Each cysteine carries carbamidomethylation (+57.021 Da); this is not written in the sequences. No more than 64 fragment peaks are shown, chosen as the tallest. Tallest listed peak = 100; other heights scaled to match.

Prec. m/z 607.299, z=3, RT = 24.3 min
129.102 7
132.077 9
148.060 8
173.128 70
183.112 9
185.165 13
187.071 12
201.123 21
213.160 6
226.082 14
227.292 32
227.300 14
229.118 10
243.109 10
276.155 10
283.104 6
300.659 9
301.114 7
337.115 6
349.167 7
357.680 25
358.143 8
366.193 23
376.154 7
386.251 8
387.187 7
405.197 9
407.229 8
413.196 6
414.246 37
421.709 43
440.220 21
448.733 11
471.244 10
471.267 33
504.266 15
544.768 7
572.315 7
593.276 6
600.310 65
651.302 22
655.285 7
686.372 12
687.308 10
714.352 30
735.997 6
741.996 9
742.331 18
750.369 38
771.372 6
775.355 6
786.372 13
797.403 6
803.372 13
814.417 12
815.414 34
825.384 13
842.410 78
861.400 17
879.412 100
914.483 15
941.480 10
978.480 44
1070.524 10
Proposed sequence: RGSIGENQVEVM[Oxidation]VEEK
Estimated confidence: 99%
Lower-ranked matches: none close
PTMs: oxidation on M12; Monoisotopic mass: 1818.8782 Da; Bond coverage: 11 of 15; Source protein: Caldesmon (CALD1, Q05682); Protein positions: 200-215; Taxon: Homo sapiens; Order not shown by the fragments: R1-I4, E15-K16
What each peak is: 879.412 (y7) | 842.410 (b8) | 173.128 (SI-28 internal) | 600.310 (b6) | 978.480 (y8) | 421.709 (b8^2) | 750.369 (y6) | 414.246 (b4) | 815.414 (y7-64) | 471.267 (b5) | 714.352 (b7) | 357.680 (b7^2) | 651.302 (y5) | 201.123 (SI internal) | 861.400 (y7-18) | 914.483 (y8-64) | 504.266 (y4) | 825.384 (b8-17) | 814.417 (a8) | 187.071 (GE internal) | 686.372 (y6-64) | 229.118 (VE internal) | 1070.524 (b10) | 941.480 (b9) | 243.109 (NQ internal) | 276.155 (y2) | 471.244 (b9^2) | 405.197 (y3) | 300.659 (b6^2) | 183.112 (SI-18 internal) | 386.251 (a4) | 358.143 (EVM[Oxidation]-18 internal) | 376.154 (EVM[Oxidation] internal) | 544.768 (y9-18^2) | 301.114 (GEN internal) | 572.315 (a6) | 129.102 (y1-18) | 387.187 (y3-18) | 349.167 (b7-17^2) | 413.196 (b8-17^2) | 283.104 (GEN-18 internal)

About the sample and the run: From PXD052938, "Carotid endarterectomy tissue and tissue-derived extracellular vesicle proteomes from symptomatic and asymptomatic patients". Species of origin: Homo sapiens. Protein cleavage by trypsin. The spectra come from Orbitrap Exploris 480, and fragmentation was by HCD.